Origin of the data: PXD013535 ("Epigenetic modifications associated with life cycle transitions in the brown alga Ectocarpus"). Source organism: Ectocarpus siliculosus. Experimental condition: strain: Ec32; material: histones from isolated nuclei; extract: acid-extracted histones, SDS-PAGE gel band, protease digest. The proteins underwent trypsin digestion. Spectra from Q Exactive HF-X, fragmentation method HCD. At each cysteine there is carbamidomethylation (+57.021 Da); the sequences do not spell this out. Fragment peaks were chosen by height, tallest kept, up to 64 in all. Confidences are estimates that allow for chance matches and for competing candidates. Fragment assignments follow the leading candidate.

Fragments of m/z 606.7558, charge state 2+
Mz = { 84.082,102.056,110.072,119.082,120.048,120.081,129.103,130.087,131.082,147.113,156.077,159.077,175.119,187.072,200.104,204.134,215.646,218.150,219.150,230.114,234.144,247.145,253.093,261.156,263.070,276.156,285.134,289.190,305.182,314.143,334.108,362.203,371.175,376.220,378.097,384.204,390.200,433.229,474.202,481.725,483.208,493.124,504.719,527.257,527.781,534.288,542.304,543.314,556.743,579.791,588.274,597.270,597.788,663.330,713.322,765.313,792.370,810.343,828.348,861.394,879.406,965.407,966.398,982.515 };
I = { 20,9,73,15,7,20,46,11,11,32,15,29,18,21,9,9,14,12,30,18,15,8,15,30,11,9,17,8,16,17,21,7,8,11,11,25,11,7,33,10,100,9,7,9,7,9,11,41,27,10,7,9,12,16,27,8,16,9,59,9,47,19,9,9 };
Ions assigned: 84.08 is imm K-17 | 102.06 is imm E | 129.10 is y(1)-18 | 130.09 is y(1)-17 | 147.11 is y(1) | 159.08 is a(2) | 187.07 is b(2) | 234.14 is y(2) | 305.18 is y(3) | 334.11 is b(3) | 504.72 is y(9)-18^2 | 534.29 is y(5) | 663.33 is y(6) | 792.37 is y(7) | 861.39 is y(8)-18 | 879.41 is y(8)
Match: DAM[Oxidation]SEETQASK 99%
Mods: oxidation on M3
Precursor error: -0.5 ppm
Share of listed intensity explained: 27%
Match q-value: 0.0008
Measured neutral mass: 1211.497 Da